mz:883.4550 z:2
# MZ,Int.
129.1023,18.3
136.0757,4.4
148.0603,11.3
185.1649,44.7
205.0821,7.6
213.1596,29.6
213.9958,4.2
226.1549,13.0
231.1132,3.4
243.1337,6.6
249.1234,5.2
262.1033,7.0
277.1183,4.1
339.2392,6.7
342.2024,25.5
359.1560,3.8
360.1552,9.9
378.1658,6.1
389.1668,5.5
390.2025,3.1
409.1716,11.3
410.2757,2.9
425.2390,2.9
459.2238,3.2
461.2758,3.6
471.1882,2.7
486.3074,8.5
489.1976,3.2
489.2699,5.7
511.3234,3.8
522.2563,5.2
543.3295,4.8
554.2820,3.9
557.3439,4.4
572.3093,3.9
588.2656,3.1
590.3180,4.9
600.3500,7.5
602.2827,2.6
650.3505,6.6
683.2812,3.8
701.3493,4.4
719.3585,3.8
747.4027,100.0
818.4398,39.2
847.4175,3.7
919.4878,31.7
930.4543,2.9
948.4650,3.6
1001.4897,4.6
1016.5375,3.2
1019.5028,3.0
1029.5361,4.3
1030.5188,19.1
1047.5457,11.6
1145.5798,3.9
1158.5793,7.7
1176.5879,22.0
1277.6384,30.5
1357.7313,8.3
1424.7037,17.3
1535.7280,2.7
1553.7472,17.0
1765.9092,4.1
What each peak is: 148.0603 -> y(1), 185.1649 -> a(2), 205.0821 -> y(2), 213.1596 -> b(2), 226.1549 -> internal-PK, 231.1132 -> internal-FT-H2O, 243.1337 -> internal-IE, 249.1234 -> internal-FT, 262.1033 -> y(3), 277.1183 -> internal-EF, 339.2392 -> internal-PKI, 342.2024 -> b(3), 359.1560 -> internal-TEQ, 360.1552 -> internal-EFT-H2O, 378.1658 -> internal-EFT, 390.2025 -> internal-IEF, 409.1716 -> y(4), 410.2757 -> internal-APKI, 461.2758 -> a(4), 486.3074 -> internal-PKIF, 489.2699 -> b(4), 522.2563 -> y(5), 543.3295 -> internal-PKIFG, 572.3093 -> b(5)-H2O, 590.3180 -> b(5), 600.3500 -> internal-PKIFGG, 650.3505 -> y(6), 701.3493 -> b(6)-H2O, 719.3585 -> b(6), 747.4027 -> y(7), 818.4398 -> y(8), 847.4175 -> b(7), 919.4878 -> y(9), 930.4543 -> b(8)-H2O, 948.4650 -> b(8), 1001.4897 -> b(9)-H2O, 1019.5028 -> b(9), 1029.5361 -> y(10)-H2O, 1030.5188 -> y(10)-NH3, 1047.5457 -> y(10), 1158.5793 -> y(11)-H2O, 1176.5879 -> y(11), 1277.6384 -> y(12), 1357.7313 -> b(12), 1424.7037 -> y(13), 1535.7280 -> y(14)-H2O, 1553.7472 -> y(14), 1765.9092 -> precursor
Potential peptides:
- VIEFTEQTAPKIFGGE - 99%
PTMs: none | Monoisotopic mass: 1764.8934 Da | Error: +1.1 ppm | Share of listed intensity explained: 89% | Protein: Protein disulfide-isomerase (P4HB, P07237) | Location: 237-252 | Species: Homo sapiens | Measured neutral mass: 1764.895 Da | Order not fixed by the main ion series: V1-I2

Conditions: Species listed for the study: Homo sapiens and Human immunodeficiency virus 1. Sample conditions: strain: CD4.221-C*12:02; material: B lymphoblastoid cells; treatment: HIV-1 NL4-3 PolV472A infection; genotype: virus Pol V472A mutant; time: 3 days post infection; extract: HLA class I peptides (W6/32 immunoprecipitation); fraction: even fraction pool. The peptides were analyzed without enzymatic digestion. Analysis was carried out on Q Exactive HF.